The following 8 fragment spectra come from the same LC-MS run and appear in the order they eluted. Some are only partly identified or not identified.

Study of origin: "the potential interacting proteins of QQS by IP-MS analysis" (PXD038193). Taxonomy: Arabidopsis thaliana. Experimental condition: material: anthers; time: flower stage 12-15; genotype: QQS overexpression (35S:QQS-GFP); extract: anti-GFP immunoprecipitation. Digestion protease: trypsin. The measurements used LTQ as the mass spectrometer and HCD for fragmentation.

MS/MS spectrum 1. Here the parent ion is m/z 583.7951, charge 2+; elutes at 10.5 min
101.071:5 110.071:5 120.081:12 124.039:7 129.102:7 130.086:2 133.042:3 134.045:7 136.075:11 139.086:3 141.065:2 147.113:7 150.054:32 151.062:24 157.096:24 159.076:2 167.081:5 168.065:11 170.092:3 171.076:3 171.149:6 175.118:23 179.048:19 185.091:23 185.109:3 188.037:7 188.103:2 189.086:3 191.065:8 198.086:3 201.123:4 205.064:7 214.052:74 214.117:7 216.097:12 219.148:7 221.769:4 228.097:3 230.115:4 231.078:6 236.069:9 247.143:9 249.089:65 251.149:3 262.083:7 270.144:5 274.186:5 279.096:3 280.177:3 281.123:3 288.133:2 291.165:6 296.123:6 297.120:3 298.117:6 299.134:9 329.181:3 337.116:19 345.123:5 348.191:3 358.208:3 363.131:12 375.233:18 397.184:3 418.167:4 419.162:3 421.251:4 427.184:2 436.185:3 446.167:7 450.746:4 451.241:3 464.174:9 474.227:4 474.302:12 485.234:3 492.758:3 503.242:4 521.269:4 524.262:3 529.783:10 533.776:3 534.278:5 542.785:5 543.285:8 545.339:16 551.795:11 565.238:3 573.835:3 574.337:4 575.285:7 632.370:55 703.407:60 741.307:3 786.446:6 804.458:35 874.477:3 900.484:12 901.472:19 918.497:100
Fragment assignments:
y1 175.118
y2 274.186
y3 375.233
y4 474.302
y5 545.339
y6 632.370
y7 703.407
y8 804.458
y9 918.497
b2 249.089
b3 363.131
b4 464.174
y3-NH3 358.208
y8-H2O 786.446
y9-H2O 900.484
y9-NH3 901.472
y9-H2O++ 450.746
y9-NH3++ 451.241
y10-H2O++ 524.262
b2-CH4SO 185.091
b2-H2O 231.078
b3-CH4SO 299.134
b3-H2O 345.123
b4-H2O 446.167
a4 436.185
p-CH4SO++ 551.795
p-NH3++ 575.285
int. AS-H2O 141.065
int. AS 159.076
int. NT-CO 188.103
int. NT-H2O 198.086
int. VT 201.123
int. NT 216.097
int. ASA 230.115
int. M[Oxidation]N 262.083
int. ASAV 329.181
Suggested sequence: TM[Oxidation]NTASAVTVR (secure, 99%)
Precursor error: -0.4 ppm
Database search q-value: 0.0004
Observed mass: 1165.576 Da
Residues the ladder does not order: T1-M2

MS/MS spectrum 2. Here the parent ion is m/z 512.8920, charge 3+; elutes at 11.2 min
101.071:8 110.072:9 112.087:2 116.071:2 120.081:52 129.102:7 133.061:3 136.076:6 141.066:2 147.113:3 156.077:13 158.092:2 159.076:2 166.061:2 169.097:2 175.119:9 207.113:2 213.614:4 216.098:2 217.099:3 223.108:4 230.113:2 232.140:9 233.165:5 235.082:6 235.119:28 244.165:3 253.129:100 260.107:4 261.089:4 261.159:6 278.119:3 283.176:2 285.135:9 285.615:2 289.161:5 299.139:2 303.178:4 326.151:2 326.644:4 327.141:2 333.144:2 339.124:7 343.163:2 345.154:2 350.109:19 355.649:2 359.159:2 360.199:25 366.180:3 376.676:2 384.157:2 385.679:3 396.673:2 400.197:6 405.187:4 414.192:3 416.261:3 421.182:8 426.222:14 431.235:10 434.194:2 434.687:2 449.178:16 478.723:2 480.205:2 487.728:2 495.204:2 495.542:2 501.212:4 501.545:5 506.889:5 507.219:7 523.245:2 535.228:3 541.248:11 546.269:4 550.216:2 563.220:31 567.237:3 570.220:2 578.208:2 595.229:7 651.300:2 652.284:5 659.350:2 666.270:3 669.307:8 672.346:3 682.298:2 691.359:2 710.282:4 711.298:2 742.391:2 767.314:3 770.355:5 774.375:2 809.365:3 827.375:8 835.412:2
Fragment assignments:
y1 175.119
y2 289.161
y3 426.222
y3++ 213.614
y4 541.248
y5 669.307
y6 770.355
y6++ 385.679
y7 827.375
y7++ 414.192
y8++ 487.728
b2 235.082
b3 350.109
b4 449.178
b5 563.220
b6 710.282
b6++ 355.649
b7 767.314
b7++ 384.157
b8++ 434.687
y1-NH3 158.092
y5-H2O 651.300
y5-NH3 652.284
y5-H2O++ 326.151
y5-NH3++ 326.644
y6-H2O++ 376.676
y7-H2O 809.365
y7-H2O++ 405.187
y8-H2O++ 478.723
a4 421.182
a5 535.228
a6 682.298
p-H2O+++ 506.889
p-NH3+++ 507.219
int. GT-H2O 141.066
int. GT 159.076
int. TQ 230.113
imm. Q 101.071
imm. H 110.072
imm. R-NH3 112.087
imm. F 120.081
Suggested sequence: HN[Ammonia-loss]DVNFGTQDHNR (favoured, 70%)
Observed mass: 1535.654 Da

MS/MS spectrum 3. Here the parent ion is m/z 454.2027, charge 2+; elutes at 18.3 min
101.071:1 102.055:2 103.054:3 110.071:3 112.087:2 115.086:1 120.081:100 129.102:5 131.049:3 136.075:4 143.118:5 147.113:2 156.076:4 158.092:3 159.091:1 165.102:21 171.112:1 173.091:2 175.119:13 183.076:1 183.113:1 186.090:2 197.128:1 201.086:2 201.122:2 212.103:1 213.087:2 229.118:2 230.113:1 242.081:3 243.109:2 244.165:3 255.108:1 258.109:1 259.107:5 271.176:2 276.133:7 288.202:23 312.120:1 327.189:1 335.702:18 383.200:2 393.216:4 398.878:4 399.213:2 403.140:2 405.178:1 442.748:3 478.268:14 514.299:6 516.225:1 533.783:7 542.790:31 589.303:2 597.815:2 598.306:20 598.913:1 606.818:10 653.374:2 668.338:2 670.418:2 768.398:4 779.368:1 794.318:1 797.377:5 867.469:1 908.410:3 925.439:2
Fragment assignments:
y1 156.076
y2 243.109
y3 403.140
y4 516.225
y6 794.318
b2 229.118
a2 201.122
imm. H 110.071
imm. Y 136.075
Suggested sequence: IDYLC[Carbamidomethyl]SH (favoured, 80%)
Observed mass: 906.391 Da

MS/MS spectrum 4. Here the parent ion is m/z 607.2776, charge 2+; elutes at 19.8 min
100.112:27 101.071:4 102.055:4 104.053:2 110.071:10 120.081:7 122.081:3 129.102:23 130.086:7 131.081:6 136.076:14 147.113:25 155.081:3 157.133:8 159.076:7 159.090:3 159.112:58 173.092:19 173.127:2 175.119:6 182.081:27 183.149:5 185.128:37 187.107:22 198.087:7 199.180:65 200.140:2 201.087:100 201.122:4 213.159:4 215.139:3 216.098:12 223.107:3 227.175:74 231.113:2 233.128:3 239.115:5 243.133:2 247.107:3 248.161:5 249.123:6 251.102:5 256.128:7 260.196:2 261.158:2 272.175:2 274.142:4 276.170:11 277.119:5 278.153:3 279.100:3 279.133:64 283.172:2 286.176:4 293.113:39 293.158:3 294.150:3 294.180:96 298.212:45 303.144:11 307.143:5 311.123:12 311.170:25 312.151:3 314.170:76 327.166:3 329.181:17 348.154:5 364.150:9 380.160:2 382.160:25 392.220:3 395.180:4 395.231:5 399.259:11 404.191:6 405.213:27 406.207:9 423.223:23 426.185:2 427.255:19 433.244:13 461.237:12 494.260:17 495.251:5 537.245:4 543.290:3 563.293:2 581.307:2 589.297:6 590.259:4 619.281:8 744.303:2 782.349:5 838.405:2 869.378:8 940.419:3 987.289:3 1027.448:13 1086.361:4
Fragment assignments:
y2 303.144
y3 404.191
y5 619.281
y6 782.349
y7 869.378
y8 940.419
y9 1027.448
b2 187.107
b3 274.142
y7-H2O++ 426.185
b3-H2O 256.128
b4-H2O 327.166
a2 159.112
imm. Q 101.071
imm. H 110.071
imm. F 120.081
imm. Y 136.076
Suggested sequence: SVSASYSQTHF (probable, 90%)
Precursor error: -0.4 ppm
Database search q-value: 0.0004
Observed mass: 1212.541 Da
Residues the ladder does not order: S1-V2, S7-Q8, H10-F11

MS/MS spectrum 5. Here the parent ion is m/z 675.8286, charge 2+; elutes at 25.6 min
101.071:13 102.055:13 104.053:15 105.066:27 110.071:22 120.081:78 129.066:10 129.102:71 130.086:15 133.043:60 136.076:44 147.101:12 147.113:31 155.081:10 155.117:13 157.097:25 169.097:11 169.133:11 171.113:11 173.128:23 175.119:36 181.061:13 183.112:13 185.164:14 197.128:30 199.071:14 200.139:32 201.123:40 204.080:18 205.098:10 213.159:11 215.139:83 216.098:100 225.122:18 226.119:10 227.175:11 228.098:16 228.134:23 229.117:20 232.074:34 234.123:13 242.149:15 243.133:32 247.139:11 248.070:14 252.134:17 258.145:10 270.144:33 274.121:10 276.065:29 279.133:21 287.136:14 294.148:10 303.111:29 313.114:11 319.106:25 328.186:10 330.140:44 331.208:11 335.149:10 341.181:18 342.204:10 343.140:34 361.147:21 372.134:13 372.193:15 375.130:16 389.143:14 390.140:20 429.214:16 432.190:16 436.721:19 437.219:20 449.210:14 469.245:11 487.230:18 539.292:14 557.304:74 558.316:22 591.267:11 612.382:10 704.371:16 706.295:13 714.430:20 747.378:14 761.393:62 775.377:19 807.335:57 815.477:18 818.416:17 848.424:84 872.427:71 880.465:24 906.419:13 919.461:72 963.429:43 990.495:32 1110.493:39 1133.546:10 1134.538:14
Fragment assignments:
y1 175.119
y2 335.149
y6 775.377
y7 872.427
y7++ 436.721
y9 1133.546
b2 216.098
b3 330.140
b2-NH3 199.071
b3-NH3 313.114
imm. Q 101.071
imm. E 102.055
imm. F 120.081
imm. C(cam) 133.043
y7++ iso1 437.219
Suggested sequence: SQNFPPITEC[Carbamidomethyl]R via the M+2 peak (probable, 90%)
Observed mass: 1349.643 Da (M+2 peak)
Residues the ladder does not order: S1-Q2, P6-E9

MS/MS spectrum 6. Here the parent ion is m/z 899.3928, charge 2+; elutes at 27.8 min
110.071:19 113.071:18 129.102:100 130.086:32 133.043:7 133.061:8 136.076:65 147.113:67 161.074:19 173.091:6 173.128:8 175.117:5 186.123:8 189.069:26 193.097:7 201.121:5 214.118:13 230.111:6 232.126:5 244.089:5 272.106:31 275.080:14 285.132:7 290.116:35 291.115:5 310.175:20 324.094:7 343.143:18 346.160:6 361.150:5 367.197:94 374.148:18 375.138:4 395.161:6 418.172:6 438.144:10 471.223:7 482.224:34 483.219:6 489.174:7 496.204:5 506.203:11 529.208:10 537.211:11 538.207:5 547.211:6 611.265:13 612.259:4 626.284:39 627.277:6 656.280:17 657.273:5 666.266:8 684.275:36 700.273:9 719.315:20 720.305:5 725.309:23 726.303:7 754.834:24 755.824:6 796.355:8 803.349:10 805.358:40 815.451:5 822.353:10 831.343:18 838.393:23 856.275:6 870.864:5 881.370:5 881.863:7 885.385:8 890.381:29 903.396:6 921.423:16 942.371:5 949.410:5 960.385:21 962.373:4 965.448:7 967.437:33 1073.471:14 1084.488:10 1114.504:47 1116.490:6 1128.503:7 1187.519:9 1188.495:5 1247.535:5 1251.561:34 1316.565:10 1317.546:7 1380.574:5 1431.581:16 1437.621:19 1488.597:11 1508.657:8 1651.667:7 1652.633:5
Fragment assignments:
y1 147.113
y2 310.175
y3 367.197
y4 482.224
y5 611.265
y6 725.309
y7 838.393
y8 967.437
y9 1114.504
y10 1251.561
y10++ 626.284
y12 1437.621
y12++ 719.315
y13 1508.657
y13++ 754.834
y14++ 805.358
b2 189.069
b3 290.116
b4 361.150
b5 418.172
b6 547.211
b7 684.275
b8 831.343
b9 960.385
b10 1073.471
b11 1187.519
b12 1316.565
b13 1431.581
b14 1488.597
b15 1651.667
y1-H2O 129.102
y1-NH3 130.086
y14-H2O++ 796.355
b3-H2O 272.106
b4-H2O 343.143
b6-H2O 529.208
b7-H2O 666.266
b9-H2O 942.371
a2 161.074
a7 656.280
a8 803.349
p-H2O++ 890.381
int. TA 173.091
int. TAG 230.111
int. HF 285.132
imm. H 110.071
imm. Y 136.076
Suggested sequence: GMTAGEHFELNEDGYK (secure, 99%)
Precursor error: +1.9 ppm
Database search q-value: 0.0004
Observed mass: 1796.771 Da
Residues the ladder does not order: G1-M2

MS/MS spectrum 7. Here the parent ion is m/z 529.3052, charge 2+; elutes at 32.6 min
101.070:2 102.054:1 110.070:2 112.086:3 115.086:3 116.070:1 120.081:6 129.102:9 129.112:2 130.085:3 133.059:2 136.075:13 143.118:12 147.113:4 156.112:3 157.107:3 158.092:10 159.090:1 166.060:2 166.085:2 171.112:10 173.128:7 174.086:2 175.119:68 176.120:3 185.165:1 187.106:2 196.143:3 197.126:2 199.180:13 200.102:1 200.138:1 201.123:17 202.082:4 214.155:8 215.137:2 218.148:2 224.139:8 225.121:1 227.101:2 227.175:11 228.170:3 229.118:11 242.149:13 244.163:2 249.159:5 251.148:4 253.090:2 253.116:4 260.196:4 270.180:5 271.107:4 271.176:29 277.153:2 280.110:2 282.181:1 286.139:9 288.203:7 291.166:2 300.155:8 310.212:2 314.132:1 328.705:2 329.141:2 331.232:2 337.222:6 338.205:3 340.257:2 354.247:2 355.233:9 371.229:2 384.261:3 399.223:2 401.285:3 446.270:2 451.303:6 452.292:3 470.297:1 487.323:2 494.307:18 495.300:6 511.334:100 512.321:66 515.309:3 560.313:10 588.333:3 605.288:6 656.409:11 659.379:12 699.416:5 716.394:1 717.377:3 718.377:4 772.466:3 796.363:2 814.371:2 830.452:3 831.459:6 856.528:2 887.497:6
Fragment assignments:
y1 175.119
y2 288.203
y4 446.270
y5 560.313
y6 659.379
y7 772.466
y8 887.497
b2 171.112
b3 286.139
b4 399.223
y1-H2O 157.107
y1-NH3 158.092
y2-NH3 271.176
a2 143.118
a4 371.229
imm. R-NH3 112.086
imm. R 129.112
Suggested sequence: GLDLVNGTIR (secure, 99%)
Precursor error: +2.9 ppm
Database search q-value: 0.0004
Observed mass: 1056.596 Da
Residues the ladder does not order: G1-L2, G7-T8

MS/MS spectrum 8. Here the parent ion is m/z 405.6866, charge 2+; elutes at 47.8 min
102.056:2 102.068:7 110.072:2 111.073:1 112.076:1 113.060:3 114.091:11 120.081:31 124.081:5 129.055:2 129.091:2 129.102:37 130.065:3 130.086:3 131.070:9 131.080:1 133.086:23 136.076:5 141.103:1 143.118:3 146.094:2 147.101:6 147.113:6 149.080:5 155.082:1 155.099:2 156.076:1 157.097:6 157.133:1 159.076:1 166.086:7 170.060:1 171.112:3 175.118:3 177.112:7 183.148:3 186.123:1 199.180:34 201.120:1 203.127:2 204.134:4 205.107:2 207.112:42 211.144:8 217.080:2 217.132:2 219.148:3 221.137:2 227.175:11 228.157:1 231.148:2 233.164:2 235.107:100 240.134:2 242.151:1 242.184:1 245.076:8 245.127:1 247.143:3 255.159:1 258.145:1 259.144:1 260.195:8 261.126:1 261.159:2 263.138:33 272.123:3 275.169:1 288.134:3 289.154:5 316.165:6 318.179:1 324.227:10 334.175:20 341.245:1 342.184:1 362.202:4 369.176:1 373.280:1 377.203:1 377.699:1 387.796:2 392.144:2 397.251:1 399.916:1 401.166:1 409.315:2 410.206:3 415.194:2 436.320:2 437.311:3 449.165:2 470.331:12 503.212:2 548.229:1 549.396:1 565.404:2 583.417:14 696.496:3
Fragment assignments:
y1 166.086
y2 263.138
y3 410.206
b2 157.097
b3 272.123
b4 401.166
b5 548.229
y2-H2O 245.127
a2 129.102
int. DEF 392.144
imm. E 102.056
imm. F 120.081
Suggested sequence: GVDEFPF (uncertain, 45%)
Observed mass: 809.359 Da